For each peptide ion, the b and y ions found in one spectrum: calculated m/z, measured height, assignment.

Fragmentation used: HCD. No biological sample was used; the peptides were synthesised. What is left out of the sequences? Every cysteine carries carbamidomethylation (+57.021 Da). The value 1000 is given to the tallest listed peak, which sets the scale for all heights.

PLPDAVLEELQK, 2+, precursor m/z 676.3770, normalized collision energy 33
147.113|150 y1
211.144|480 b2
275.171|60 y2
388.255|80 y3
517.298|150 y4
571.309|740 y10 2+
593.329|20 b6
627.851|80 y11 2+
646.341|220 y5
759.425|480 y6
858.493|190 y7
929.530|300 y8
1044.557|290 y9
1141.610|1000 y10
1254.694|40 y11

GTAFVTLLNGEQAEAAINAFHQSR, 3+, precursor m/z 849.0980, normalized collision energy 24
159.076|22 b2
230.114|77 b3
262.151|22 y2
377.182|154 b4
390.210|33 y3
476.250|143 b5
527.268|55 y4
577.298|66 b6
657.831|22 y12 2+
674.337|22 y5
690.382|88 b7
721.860|33 y13 2+
745.374|33 y6
786.382|33 y14 2+
803.466|55 b8
814.892|297 y15 2+
859.417|77 y7
871.914|736 y16 2+
917.509|11 b9
928.456|780 y17 2+
972.501|33 y8
984.998|374 y18 2+
1035.522|1000 y19 2+
1043.538|44 y9
1085.056|352 y20 2+
1114.575|44 y10
1158.590|55 y21 2+
1194.109|22 y22 2+
1243.618|33 y11
1244.633|11 y23 2+
1314.655|22 y12
1442.714|11 y13

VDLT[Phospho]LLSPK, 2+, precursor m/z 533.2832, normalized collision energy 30
147.113|310 y1
215.103|840 b2
244.166|630 y2
331.198|1000 y3
444.282|400 y4
483.749|200 y8 2+
557.366|410 y5
738.380|230 y6
851.464|280 y7
966.491|570 y8

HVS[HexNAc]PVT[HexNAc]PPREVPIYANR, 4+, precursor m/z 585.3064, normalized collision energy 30
175.119|50 y1
237.135|1000 b2
262.135|20 y4 2+
289.162|10 y2
360.199|80 y3
367.203|20 y6 2+
523.262|300 y4
527.246|10 b3
636.346|20 y5
656.362|120 y11 2+
733.399|60 y6
734.386|10 y16 3+
803.410|40 b11 2+
808.426|20 y12 2+
906.486|150 y14 2+

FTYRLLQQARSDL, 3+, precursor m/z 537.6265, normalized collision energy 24
132.102|40 y1
249.123|270 b2
284.648|20 b4 2+
341.190|30 b5 2+
345.182|40 y6 2+
397.732|100 b6 2+
409.212|60 y7 2+
461.761|180 b7 2+
465.754|10 y8 2+
490.262|60 y4
522.296|10 y9 2+
525.790|80 b8 2+
561.299|210 y5
568.288|20 b4
600.346|70 y10 2+
639.359|30 b10 2+
681.372|60 b5
681.878|1000 y11 2+
682.875|130 b11 2+
689.358|300 y6
732.402|470 y12 2+
740.389|140 b12 2+
794.456|100 b6
817.416|120 y7
922.515|40 b7

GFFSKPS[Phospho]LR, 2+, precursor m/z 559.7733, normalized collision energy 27
175.119|240 y1
205.097|460 b2
288.203|640 y2
340.678|40 y5 2+
352.166|530 b3
384.194|100 y6 2+
439.198|490 b4
457.728|1000 y7 2+
531.263|140 y8 2+
552.254|620 y4
567.293|150 b5
680.349|270 y5
767.381|780 y6
831.344|50 b7
914.450|550 y7

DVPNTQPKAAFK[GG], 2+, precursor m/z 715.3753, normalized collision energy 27
215.103|30 b2
261.156|150 y1
408.224|90 y2
479.261|30 y3
527.246|10 b5
550.298|20 y4
559.801|20 y9 2+
608.328|1000 y10 2+
655.305|10 b6
657.862|20 y11 2+
678.393|10 y5
775.446|270 y6
903.505|30 y7
1004.552|80 y8
1022.527|30 b10
1118.595|50 y9
1169.595|30 b11
1215.648|90 y10

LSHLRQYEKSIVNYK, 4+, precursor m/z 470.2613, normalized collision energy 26
147.113|61 y1
201.123|91 b2
310.176|61 y2
338.182|30 b3
424.219|91 y3
452.586|30 b11 3+
514.288|182 y12 3+
523.287|242 y4
559.974|545 y13 3+
578.317|121 b9 2+
588.985|1000 y14 3+
621.833|61 b10 2+
636.372|61 y5
723.404|61 y6

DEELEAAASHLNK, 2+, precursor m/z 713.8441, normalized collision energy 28
147.113|90 y1
245.077|590 b2
261.156|150 y2
374.119|1000 b3
406.225|10 y8 2+
470.746|30 y9 2+
487.203|260 b4
511.299|130 y4
527.288|130 y10 2+
591.809|150 y11 2+
598.331|220 y5
616.246|140 b5
656.331|70 y12 2+
669.368|350 y6
687.283|120 b6
740.405|490 y7
758.320|70 b7
811.442|710 y8
829.357|40 b8
916.389|10 b9
940.485|680 y9
1053.569|250 y10
1166.532|50 b11
1182.611|90 y11
1280.575|40 b12

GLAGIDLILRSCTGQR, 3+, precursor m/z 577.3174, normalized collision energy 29
171.113|160 b2
175.119|20 y1
242.150|50 b3
299.171|40 b4
432.709|30 y7 2+
489.251|60 y8 2+
545.793|70 y9 2+
602.335|160 y10 2+
659.848|440 y11 2+
708.309|10 y6
716.390|140 y12 2+
744.901|610 y13 2+
780.420|1000 y14 2+

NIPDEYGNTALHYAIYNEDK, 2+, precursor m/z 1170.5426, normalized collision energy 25
505.225|19 y4
668.289|38 y5
886.418|38 y15 2+
950.939|76 y16 2+
1015.473|19 y8
1056.979|1000 y18 2+
1113.521|19 y19 2+
1152.532|38 y9
1188.553|19 b11
1265.616|19 y10
1559.713|19 b14
1608.765|38 y14
1672.797|38 b15